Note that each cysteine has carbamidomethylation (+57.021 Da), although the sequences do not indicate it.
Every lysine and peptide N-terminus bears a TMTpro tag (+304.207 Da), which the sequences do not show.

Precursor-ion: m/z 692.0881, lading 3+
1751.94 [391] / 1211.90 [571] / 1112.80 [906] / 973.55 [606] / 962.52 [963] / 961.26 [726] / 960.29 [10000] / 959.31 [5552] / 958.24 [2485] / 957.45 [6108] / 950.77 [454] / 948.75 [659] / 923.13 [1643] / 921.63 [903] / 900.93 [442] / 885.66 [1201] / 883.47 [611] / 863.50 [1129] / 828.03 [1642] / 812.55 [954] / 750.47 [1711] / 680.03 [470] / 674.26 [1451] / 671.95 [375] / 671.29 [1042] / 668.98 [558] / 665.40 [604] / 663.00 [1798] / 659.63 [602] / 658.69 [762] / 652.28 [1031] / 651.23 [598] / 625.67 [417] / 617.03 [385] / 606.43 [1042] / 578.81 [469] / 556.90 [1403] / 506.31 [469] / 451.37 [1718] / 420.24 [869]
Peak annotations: 451.37 [y1], 506.31 [y3++], 1112.80 [y4], 556.90 [y4++], 1211.90 [y5], 606.43 [y5++], 663.00 [y6++], 828.03 [y9++], 420.24 [b1], 651.23 [b3], 750.47 [b4], 863.50 [b5], 962.52 [b6], 812.55 [b9++]
Interpretation: DCAVIVTQKK
P(correct): 99%
Calculated mass: 2073.2438 Da; Intensity explained: 28%; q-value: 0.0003; Source protein: Proteasome subunit alpha type-6 (PSMA6, P60900); Organism: Homo sapiens; Neutral mass: 2073.242 Da; Order not fixed by the main ion series: C2-A3, Q8-K9

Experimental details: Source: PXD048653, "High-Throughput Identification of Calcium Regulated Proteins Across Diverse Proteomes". The sample was taken from Homo sapiens. Sample conditions: strain: HEK293T; material: cell lysate, soluble fraction after heating; treatment: thermal gradient 42-62 °C (PISA); fraction: 2. Proteolysis: trypsin. The peptide ions were fragmented by CID; the mass spectrometer was Orbitrap Eclipse. Low-resolution MS/MS; allow 0.5 m/z on fragment masses.